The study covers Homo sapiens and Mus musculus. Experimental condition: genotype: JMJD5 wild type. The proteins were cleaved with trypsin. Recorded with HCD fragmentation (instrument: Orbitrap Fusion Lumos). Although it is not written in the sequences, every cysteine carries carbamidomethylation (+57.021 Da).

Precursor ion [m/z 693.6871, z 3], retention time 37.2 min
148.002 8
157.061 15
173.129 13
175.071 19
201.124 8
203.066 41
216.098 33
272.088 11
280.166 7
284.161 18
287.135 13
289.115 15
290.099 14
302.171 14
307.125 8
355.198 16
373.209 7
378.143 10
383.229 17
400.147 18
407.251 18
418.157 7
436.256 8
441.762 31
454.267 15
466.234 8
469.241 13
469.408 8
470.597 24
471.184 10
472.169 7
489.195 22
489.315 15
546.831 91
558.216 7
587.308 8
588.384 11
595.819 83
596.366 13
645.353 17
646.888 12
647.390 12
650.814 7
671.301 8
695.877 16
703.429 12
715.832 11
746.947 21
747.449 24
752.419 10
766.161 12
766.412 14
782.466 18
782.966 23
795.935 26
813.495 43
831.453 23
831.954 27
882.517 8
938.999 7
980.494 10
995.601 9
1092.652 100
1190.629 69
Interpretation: SDSQASLTVPLS[Phospho]PQVVRSK [99%]
Matched intensity: 83%; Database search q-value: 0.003; Measured neutral mass: 2078.039 Da; Stretches of unproven order: S1-D2, P10-L11, P13-Q14, V16-K19
Interpreted peaks: internal SL-CO at 173.129, a2+ at 175.071, internal SL at 201.124, b2+ at 203.066, internal SQ at 216.098, b3-H2O+ at 272.088, internal SLT-H2O at 284.161, internal SQA at 287.135, b3+ at 290.099, internal SLT at 302.171, internal ASLT at 373.209, internal PLS[Phospho] at 378.143, b4-H2O+ at 400.147, y7++ at 407.251, b4+ at 418.157, y8-H3PO4++ at 441.762, b5-H2O+ at 471.184, b5-NH3+ at 472.169, b5+ at 489.195, y4+ at 489.315, y10-H3PO4++ at 546.831, b6-H2O+ at 558.216, y10-NH3++ at 587.308, y5+ at 588.384, y10++ at 595.819, y11-H3PO4++ at 596.366, y11++ at 645.353, y12-H3PO4++ at 646.888, y12-H3PO4++ M+1 at 647.390, b7-H2O+ at 671.301, y12++ at 695.877, y13-H3PO4++ at 703.429, y14-H3PO4++ at 746.947, y14-H3PO4++ M+1 at 747.449, y13++ at 752.419, y15-H3PO4++ at 782.466, y15-H3PO4++ M+1 at 782.966, y14++ at 795.935, y7+ at 813.495, y15++ at 831.453, y15++ M+1 at 831.954, y8-H3PO4+ at 882.517, y17++ at 938.999, y8+ at 980.494, y9-H3PO4+ at 995.601, y10-H3PO4+ at 1092.652, y10+ at 1190.629